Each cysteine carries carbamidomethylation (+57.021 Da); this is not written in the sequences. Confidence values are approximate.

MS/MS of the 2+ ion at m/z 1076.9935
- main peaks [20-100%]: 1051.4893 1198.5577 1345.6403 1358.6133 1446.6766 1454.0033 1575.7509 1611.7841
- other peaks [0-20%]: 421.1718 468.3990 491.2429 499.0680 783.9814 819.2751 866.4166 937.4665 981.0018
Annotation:
b(4)	421.1718
y(4)	491.2429
y(7)	866.4166
y(8)	937.4665
y(9)	1051.4893
y(10)	1198.5577
y(11)	1345.6403
y(12)	1446.6766
Possible identities:
1. AYADGTQTFFNAFVEAMNR (highly likely)
Modifications: none
Molecular formula: C96H137N25O30S
Monoisotopic mass: 2151.9684 Da
Precursor error: +1.9 ppm
Intensity explained: 68%
Bond coverage: 8 of 18
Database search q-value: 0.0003
Measured neutral mass: 2151.972 Da
Stretches of unproven order: A1-D4, G5-Q7, F13-E15, A16-R19

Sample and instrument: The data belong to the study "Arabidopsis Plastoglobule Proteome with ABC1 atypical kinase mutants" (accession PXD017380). Source species: Arabidopsis thaliana. Sample details: strain: Col-0; time: 2.5 weeks growth; medium: soil, 16 hour photoperiod. Proteins were cut into peptides with trypsin. Data were collected on Q Exactive.